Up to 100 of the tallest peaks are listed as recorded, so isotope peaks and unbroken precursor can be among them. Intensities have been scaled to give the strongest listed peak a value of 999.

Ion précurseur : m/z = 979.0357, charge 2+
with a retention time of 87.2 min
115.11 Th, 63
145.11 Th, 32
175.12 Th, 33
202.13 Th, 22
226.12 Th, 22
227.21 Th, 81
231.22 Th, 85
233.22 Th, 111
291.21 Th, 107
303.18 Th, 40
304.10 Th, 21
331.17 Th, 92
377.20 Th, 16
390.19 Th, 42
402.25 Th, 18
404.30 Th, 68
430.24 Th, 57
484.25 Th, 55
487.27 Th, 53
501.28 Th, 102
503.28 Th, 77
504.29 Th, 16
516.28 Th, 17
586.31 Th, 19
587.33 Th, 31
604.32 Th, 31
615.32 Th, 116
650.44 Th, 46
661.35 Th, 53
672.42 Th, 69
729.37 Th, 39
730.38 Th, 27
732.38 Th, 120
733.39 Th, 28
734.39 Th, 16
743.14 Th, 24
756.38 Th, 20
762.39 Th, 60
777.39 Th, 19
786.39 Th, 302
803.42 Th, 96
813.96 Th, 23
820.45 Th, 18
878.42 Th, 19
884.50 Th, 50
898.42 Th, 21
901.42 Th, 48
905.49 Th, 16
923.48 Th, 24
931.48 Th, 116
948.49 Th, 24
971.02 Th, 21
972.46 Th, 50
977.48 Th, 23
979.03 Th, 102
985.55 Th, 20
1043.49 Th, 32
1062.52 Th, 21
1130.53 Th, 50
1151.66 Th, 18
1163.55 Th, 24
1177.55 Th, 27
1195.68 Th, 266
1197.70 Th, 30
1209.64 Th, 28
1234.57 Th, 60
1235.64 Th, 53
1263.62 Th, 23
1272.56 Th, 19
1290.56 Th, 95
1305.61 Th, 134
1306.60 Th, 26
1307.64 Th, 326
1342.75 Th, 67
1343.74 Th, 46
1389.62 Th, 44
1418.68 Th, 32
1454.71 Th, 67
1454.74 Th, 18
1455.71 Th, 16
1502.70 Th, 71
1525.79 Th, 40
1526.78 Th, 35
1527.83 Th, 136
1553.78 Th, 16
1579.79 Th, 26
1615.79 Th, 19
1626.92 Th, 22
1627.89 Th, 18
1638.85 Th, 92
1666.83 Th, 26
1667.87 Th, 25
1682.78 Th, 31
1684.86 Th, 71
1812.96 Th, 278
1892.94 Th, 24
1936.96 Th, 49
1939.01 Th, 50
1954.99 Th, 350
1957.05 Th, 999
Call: [iTRAQ4plex]-GEVGQFPITPDFVLK[iTRAQ4plex] and a sodium ion in place of a proton (+21.982 Da), position not fixed by the fragments (highly likely, 90%)
Precursor neutral mass: 1956.057 Da
Fragment ions:
m/z 115.11: tag reporter
m/z 145.11: tag ion
m/z 202.13: b1
m/z 291.21: y1
m/z 303.18: a2
m/z 331.17: b2
m/z 402.25: a3
m/z 404.30: y2
m/z 430.24: b3
m/z 487.27: b4
m/z 587.33: a5
m/z 615.32: b5
m/z 650.44: y4
m/z 734.39: a6
m/z 762.39: b6
m/z 813.96: y13 2+
m/z 884.50: y6
m/z 985.55: y7
m/z 1195.68: y9
m/z 1307.64: b11
m/z 1342.75: y10
m/z 1343.74: y10 iso1
m/z 1454.71: b12
m/z 1455.71: b12 iso1
m/z 1525.79: a13
m/z 1527.83: y12
m/z 1553.78: b13
m/z 1626.92: y13

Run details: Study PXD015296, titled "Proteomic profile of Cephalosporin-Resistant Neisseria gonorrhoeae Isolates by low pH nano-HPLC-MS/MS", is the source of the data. The biological material was derived from Neisseria gonorrhoeae. Sample details: material: cells; medium: GC agar; time: 20 h growth; extract: whole-cell lysate, tryptic peptides; itraq channels: reference strain ATCC 49226 (114) and three cephalosporin-resistant clinical isolates (115, 116, 117). The protein sample was treated with trypsin for digestion. Instrument used: Q Exactive.